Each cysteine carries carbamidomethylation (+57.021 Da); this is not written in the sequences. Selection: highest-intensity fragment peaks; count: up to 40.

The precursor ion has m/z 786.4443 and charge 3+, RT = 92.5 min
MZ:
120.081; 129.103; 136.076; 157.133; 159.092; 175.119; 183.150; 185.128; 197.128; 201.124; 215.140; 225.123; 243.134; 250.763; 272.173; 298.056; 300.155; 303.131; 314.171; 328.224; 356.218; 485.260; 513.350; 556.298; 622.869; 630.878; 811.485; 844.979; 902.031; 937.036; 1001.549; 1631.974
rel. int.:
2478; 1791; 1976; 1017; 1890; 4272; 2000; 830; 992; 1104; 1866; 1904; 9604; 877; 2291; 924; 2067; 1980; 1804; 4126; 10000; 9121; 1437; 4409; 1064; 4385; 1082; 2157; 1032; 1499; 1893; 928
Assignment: [Formyl]-TLIEAIDAIEPPVRPSNKPLR
Confidence in the match: very low
Other contenders: [Formyl]-TLLEAIDAIEPPVRPSNKPLR (very low)
Neutral mass: 2356.311 Da
Peak assignments under the best match:
356.218: b3
243.134: b2
485.260: b4
556.298: b5
630.878: y11++
175.119: y1
328.224: a3
844.979: y15++
300.155: AID internal
225.123: b2-H2O
1001.549: y18++
215.140: a2
314.171: IEA internal
937.036: y17++
513.350: y4
811.485: y7
157.133: AI-CO internal
197.128: PV internal
185.128: AI internal

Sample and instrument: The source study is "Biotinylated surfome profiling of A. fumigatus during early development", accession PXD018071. Sample organism: Aspergillus fumigatus CEA10. Sample conditions: strain: CEA10; extract: SDS buffer extract. Digestion of the proteins employed trypsin. Spectrometer: Q Exactive HF.